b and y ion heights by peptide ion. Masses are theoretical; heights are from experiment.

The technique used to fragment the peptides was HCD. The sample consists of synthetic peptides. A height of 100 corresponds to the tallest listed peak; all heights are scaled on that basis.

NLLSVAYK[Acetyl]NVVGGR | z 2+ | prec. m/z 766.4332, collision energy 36
175.1190;9 (y1)
228.1343;64 (b2)
232.1404;5 (y2)
289.1619;28 (y3)
341.2183;40 (b3)
388.2303;19 (y4)
428.2504;7 (b4)
467.7589;1 (y8²⁺)
487.2987;8 (y5)
598.3559;1 (b6)
601.3416;26 (y6)
771.4471;27 (y7)
934.5105;57 (y8)
1005.5476;100 (y9)
1104.6160;36 (y10)
1191.6481;94 (y11)
1304.7321;32 (y12)

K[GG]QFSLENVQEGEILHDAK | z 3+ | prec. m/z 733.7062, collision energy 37
147.1128;19 (y1)
218.1499;30 (y2)
333.1768;40 (y3)
371.2037;24 (b2)
413.2269;4 (y7²⁺)
424.2191;4 (b6²⁺)
441.7376;2 (y8²⁺)
470.2358;100 (y4)
481.2405;4 (b7²⁺)
518.2722;29 (b3)
530.7747;3 (b8²⁺)
583.3198;52 (y5)
605.3042;25 (b4)
696.4039;25 (y6)
718.3882;41 (b5)
825.4465;7 (y7)
847.4308;42 (b6)
882.4680;48 (y8)
961.4738;34 (b7)
1011.5106;37 (y9)
1060.5422;10 (b8)
1139.5691;14 (y10)
1238.6376;4 (y11)
1352.6804;2 (y12)
1481.7230;1 (y13)

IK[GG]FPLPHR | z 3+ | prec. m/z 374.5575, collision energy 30
175.1190;30 (y1)
205.1190;13 (y3²⁺)
300.6788;1 (b4²⁺)
310.1874;3 (y5²⁺)
312.1779;13 (y2)
356.2292;8 (b2)
383.7216;2 (y6²⁺)
409.2306;100 (y3)
503.2976;40 (b3)
522.3147;5 (y4)
600.3504;4 (b4)
619.3674;21 (y5)
766.4359;4 (y6)

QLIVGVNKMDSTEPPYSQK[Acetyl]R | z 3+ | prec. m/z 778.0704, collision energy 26
242.1499;12 (b2)
355.2340;10 (b3)
410.7192;9 (y6²⁺)
454.3024;1 (b4)
459.2456;100 (y7²⁺)
473.2831;1 (y3)
560.3151;5 (y4)
723.3784;3 (y5)
820.4312;21 (y6)
861.9094;4 (y14²⁺)
911.4436;2 (y15²⁺)
917.4839;58 (y7)
939.9543;11 (y16²⁺)
989.4886;17 (y17²⁺)
1046.0306;15 (y18²⁺)
1046.5265;20 (y8)
1098.5975;1 (b10)
1102.5726;1 (y19²⁺)
1147.5742;1 (y9)
1234.6062;3 (y10)
1349.6332;3 (y11)
1415.7198;6 (b13)
1480.6737;1 (y12)

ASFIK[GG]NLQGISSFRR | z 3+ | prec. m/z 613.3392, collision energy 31
159.0764;7 (b2)
175.1190;4 (y1)
306.1448;6 (b3)
326.6799;1 (y5²⁺)
411.7327;5 (y7²⁺)
419.2289;1 (b4)
475.7620;7 (y8²⁺)
532.3040;8 (y9²⁺)
589.3254;47 (y10²⁺)
652.3525;1 (y5)
661.3668;2 (b5)
710.3944;100 (y11²⁺)
766.9364;53 (y12²⁺)
822.4581;1 (y7)
840.4706;31 (y13²⁺)
883.9866;7 (y14²⁺)

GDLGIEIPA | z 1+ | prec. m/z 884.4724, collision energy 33
187.1077;47 (y2)
286.1397;35 (b3)
300.1918;10 (y3)
343.1612;49 (b4)
456.2453;41 (b5)
585.2878;100 (b6)
698.3719;22 (b7)

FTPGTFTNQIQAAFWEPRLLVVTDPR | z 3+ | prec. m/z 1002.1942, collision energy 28
175.1190;2 (y1)
249.1234;3 (b2)
272.1717;100 (y2)
403.1976;2 (b4)
504.2453;2 (b5)
583.3562;1 (y10²⁺)
885.4885;1 (y15²⁺)
949.5178;3 (y16²⁺)
1006.0598;2 (y17²⁺)
1070.0891;1 (y18²⁺)
1127.1106;2 (y19²⁺)
1177.6344;3 (y20²⁺)
1251.1686;1 (y21²⁺)
1378.7296;2 (y24²⁺)
1627.8955;2 (y13)

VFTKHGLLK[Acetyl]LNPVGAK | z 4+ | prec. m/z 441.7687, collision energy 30
147.1128;22 (y1)
218.1499;9 (y2)
236.1499;54 (y5²⁺)
247.1441;18 (b2)
275.1714;63 (y3)
348.1918;2 (b3)
356.2184;7 (b9³⁺)
374.2398;28 (y4)
392.2292;3 (b7²⁺)
434.7662;10 (y8²⁺)
448.7713;13 (b8²⁺)
464.2784;2 (b12³⁺)
471.2926;100 (y5)
533.8240;49 (b9²⁺)
576.3610;9 (y11²⁺)
585.3355;12 (y6)
590.3661;13 (b10²⁺)
647.3875;23 (b11²⁺)
698.4196;3 (y7)
783.4512;9 (b7)
868.5251;2 (y8)
896.5353;13 (b8)
1066.6407;3 (b9)

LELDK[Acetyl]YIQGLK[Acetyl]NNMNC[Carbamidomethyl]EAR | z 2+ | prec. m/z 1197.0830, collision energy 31
175.1190;16 (y1)
243.1339;25 (b2)
246.1561;18 (y2)
356.2180;7 (b3)
375.1987;9 (y3)
471.2449;10 (b4)
535.2293;20 (y4)
641.3505;16 (b5)
649.2722;27 (y5)
780.3127;16 (y6)
804.4138;32 (b6)
894.3557;28 (y7)
917.4979;7 (b7)
1008.3986;58 (y8)
1045.5564;3 (b8)
1102.5779;3 (b9)
1178.5042;55 (y9)
1291.5881;18 (y10)
1348.6096;100 (y11)
1476.6682;69 (y12)
1589.7523;35 (y13)
1752.8156;12 (y14)

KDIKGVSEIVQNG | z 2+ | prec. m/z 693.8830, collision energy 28
190.0822;24 (y2)
244.1292;13 (b2)
318.1408;38 (y3)
357.2133;14 (b3)
417.2092;9 (y4)
429.2400;24 (b8²⁺)
485.3082;23 (b4)
485.7820;26 (b9²⁺)
535.3162;20 (b10²⁺)
599.3455;39 (b11²⁺)
641.3981;26 (b6)
656.3670;32 (b12²⁺)
857.4727;34 (b8)
970.5568;65 (b9)
1069.6252;100 (b10)
1197.6837;26 (b11)

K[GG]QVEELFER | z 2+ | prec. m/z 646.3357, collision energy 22
175.1190;18 (y1)
304.1616;9 (y2)
371.2037;41 (b2)
451.2299;19 (y3)
470.2722;37 (b3)
564.3140;18 (y4)
599.3148;12 (b4)
693.3566;20 (y5)
728.3574;9 (b5)
822.3992;54 (y6)
841.4414;14 (b6)
921.4677;100 (y7)
988.5098;6 (b7)
1049.5262;14 (y8)
1117.5524;9 (b8)

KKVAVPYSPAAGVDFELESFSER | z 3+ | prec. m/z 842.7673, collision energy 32
129.1022;52 (b2²⁺)
175.1190;44 (y1)
257.1972;16 (b2)
304.1616;8 (y2)
356.2656;11 (b3)
391.1936;27 (y3)
427.3027;11 (b4)
437.2633;9 (b8²⁺)
485.7896;8 (b9²⁺)
521.3082;15 (b10²⁺)
526.3712;100 (b5)
538.2620;23 (y4)
556.8268;9 (b11²⁺)
585.3375;24 (b12²⁺)
623.4239;5 (b6)
625.2940;78 (y5)
634.8717;11 (b13²⁺)
692.3852;18 (b14²⁺)
754.3366;92 (y6)
786.4872;10 (b7)
827.3914;18 (y15²⁺)
830.4407;14 (b16²⁺)
867.4207;91 (y7)
870.9074;4 (y16²⁺)
873.5193;31 (b8)
996.4633;57 (y8)
1041.6091;12 (b10)
1112.6462;8 (b11)
1143.5317;46 (y9)
1169.6677;15 (b12)
1258.5586;61 (y10)
1357.6271;7 (y11)
1414.6486;16 (y12)
1485.6857;6 (y13)

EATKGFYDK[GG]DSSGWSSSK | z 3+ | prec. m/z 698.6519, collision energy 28
147.1128;23 (y1)
201.0870;15 (b2)
234.1448;12 (y2)
321.1768;17 (y3)
408.2089;24 (y4)
591.7729;20 (y10²⁺)
594.2882;15 (y5)
634.3195;17 (b6)
635.2910;10 (b10²⁺)
649.2864;23 (y11²⁺)
651.3097;52 (y6)
730.8181;11 (y12²⁺)
738.3417;65 (y7)
797.3828;18 (b7)
825.3737;98 (y8)
832.8630;14 (y14²⁺)
896.9105;12 (y15²⁺)
912.4098;34 (b8)
940.4007;100 (y9)
947.4343;33 (y16²⁺)

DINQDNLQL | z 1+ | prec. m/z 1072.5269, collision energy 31
229.1183;45 (b2)
260.1605;28 (y2)
343.1612;66 (b3)
471.2198;100 (b4)
586.2467;63 (b5)
700.2897;37 (b6)
813.3737;83 (b7)